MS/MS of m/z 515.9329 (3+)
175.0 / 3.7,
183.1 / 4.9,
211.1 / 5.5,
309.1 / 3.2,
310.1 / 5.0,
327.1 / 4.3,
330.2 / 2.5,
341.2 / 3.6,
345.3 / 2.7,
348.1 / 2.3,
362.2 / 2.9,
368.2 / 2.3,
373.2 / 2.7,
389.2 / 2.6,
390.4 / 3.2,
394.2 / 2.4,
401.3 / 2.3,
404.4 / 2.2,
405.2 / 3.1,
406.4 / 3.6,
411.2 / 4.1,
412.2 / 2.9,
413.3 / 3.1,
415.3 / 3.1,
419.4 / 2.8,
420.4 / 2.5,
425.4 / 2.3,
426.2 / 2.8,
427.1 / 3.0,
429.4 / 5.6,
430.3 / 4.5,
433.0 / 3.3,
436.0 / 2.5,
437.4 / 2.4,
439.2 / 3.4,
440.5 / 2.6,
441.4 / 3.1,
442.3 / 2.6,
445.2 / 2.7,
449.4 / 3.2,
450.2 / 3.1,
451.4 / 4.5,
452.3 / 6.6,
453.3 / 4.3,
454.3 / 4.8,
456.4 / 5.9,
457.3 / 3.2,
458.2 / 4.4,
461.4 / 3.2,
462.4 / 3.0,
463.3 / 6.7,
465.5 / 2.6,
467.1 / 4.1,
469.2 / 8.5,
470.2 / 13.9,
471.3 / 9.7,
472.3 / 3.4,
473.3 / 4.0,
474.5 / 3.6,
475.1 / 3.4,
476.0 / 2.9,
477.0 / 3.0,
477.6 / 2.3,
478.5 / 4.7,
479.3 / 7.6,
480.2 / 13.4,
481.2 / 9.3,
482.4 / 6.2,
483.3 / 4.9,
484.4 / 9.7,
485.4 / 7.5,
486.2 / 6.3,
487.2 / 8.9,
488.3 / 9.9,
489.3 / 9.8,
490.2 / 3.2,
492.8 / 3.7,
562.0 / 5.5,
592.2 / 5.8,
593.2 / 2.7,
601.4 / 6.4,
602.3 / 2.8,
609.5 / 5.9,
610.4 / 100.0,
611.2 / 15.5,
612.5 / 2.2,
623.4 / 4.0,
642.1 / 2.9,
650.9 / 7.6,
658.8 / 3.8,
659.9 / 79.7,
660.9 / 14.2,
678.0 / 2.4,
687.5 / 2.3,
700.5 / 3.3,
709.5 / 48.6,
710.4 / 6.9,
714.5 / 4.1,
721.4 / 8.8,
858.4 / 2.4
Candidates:
1. KVVPYTHEEC[+57.0215]KR: very high, 99%
Modified residues: carbamidomethylation on C10
Elemental formula: C67H108N20O20S
Precursor mass error: -0.0 ppm
Intensity explained: 40%
Bond coverage: 7 of 11
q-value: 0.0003
Protein match: Gim5A protein (TCDM_00118, V5BTC6)
Species: Trypanosoma cruzi
Measured neutral mass: 1544.777 Da
Order taken from the database: P4-Y5, C10-R12
Peak annotations:
327.1 b(3)
463.3 y(3)
469.2 b(8)-NH3++ or b(8)-H2O++
480.2 y(7)++
610.4 y(9)++
659.9 y(10)++
709.5 y(11)++
721.4 y(5)
858.4 y(6)

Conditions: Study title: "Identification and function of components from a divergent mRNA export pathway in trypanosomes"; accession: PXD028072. The analysed material came from Trypanosoma cruzi Dm28c. Experimental condition: strain: Dm28c; genotype: wild type. Digestion: trypsin. Run on LTQ Orbitrap XL ETD. Fragment m/z values are accurate only to about 0.5.